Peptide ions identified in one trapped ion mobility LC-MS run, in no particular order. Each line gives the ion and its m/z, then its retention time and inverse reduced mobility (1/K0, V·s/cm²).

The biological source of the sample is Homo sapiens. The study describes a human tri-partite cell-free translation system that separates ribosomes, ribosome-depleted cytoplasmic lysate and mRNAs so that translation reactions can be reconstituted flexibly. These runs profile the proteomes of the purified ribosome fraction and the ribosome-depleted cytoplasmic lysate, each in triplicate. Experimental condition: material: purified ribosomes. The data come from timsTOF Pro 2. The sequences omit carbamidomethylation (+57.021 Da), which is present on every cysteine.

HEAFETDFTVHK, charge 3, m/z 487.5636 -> 1/K0 0.770, RT 39.4 min
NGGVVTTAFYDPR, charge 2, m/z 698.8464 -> 1/K0 1.001, RT 60.1 min
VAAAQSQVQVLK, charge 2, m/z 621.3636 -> 1/K0 0.943, RT 38.4 min
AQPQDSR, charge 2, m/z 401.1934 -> 1/K0 0.728, RT 5.6 min
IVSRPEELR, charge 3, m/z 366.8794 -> 1/K0 0.747, RT 22.3 min
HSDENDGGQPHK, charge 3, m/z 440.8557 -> 1/K0 0.749, RT 1.4 min
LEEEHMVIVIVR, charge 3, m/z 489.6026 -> 1/K0 0.775, RT 68.1 min
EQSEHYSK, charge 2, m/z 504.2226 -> 1/K0 0.814, RT 5.4 min
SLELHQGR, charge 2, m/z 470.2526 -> 1/K0 0.830, RT 15.1 min
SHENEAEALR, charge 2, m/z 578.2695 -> 1/K0 0.873, RT 12.2 min
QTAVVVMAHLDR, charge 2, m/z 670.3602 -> 1/K0 1.012, RT 50.8 min
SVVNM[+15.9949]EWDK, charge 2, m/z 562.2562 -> 1/K0 0.855, RT 35.5 min
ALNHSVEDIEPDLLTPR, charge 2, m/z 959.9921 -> 1/K0 1.198, RT 71.1 min
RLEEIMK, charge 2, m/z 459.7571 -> 1/K0 0.848, RT 21.7 min
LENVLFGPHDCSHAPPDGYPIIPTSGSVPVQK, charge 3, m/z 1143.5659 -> 1/K0 1.102, RT 82.6 min
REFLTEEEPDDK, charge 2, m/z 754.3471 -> 1/K0 0.980, RT 32.0 min
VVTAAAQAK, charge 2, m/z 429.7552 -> 1/K0 0.769, RT 11.7 min
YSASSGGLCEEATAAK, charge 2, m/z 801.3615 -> 1/K0 1.026, RT 32.8 min
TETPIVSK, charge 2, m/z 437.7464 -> 1/K0 0.772, RT 21.7 min
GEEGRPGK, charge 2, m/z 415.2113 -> 1/K0 0.717, RT 2.4 min
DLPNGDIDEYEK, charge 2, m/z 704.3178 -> 1/K0 0.969, RT 50.8 min
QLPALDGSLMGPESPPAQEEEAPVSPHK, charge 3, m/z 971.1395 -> 1/K0 1.017, RT 76.5 min
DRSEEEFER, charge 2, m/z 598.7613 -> 1/K0 0.882, RT 15.7 min
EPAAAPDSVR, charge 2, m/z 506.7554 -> 1/K0 0.846, RT 19.2 min
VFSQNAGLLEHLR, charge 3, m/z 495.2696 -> 1/K0 0.803, RT 61.8 min
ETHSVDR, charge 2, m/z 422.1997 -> 1/K0 0.754, RT 4.1 min
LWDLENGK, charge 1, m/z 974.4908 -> 1/K0 1.137, RT 76.4 min
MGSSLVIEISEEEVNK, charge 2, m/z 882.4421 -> 1/K0 1.087, RT 79.4 min
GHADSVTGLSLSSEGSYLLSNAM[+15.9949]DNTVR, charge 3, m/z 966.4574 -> 1/K0 1.001, RT 81.9 min
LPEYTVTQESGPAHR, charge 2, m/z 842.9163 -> 1/K0 1.061, RT 37.3 min
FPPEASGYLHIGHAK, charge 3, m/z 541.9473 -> 1/K0 0.854, RT 52.1 min
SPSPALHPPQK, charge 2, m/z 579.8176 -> 1/K0 0.905, RT 21.1 min
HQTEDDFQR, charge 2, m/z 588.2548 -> 1/K0 0.874, RT 11.2 min
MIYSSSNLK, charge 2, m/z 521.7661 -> 1/K0 0.854, RT 33.0 min
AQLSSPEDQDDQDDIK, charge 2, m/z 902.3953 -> 1/K0 1.106, RT 31.9 min
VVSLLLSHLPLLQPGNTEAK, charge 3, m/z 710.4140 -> 1/K0 0.953, RT 101.4 min
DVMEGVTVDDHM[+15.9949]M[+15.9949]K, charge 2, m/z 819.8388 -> 1/K0 1.062, RT 38.0 min
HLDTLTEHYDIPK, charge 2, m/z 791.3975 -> 1/K0 1.022, RT 46.9 min
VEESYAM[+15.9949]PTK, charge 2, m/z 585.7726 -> 1/K0 0.885, RT 19.3 min
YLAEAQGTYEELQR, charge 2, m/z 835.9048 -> 1/K0 1.049, RT 52.9 min
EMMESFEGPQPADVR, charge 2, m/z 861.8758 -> 1/K0 1.061, RT 60.8 min
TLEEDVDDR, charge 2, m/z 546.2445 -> 1/K0 0.847, RT 24.5 min
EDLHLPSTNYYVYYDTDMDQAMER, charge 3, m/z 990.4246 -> 1/K0 1.050, RT 85.8 min
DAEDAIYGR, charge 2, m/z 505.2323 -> 1/K0 0.809, RT 31.6 min
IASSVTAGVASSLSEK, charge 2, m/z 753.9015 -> 1/K0 1.034, RT 54.3 min
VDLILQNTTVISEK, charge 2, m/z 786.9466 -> 1/K0 1.042, RT 76.8 min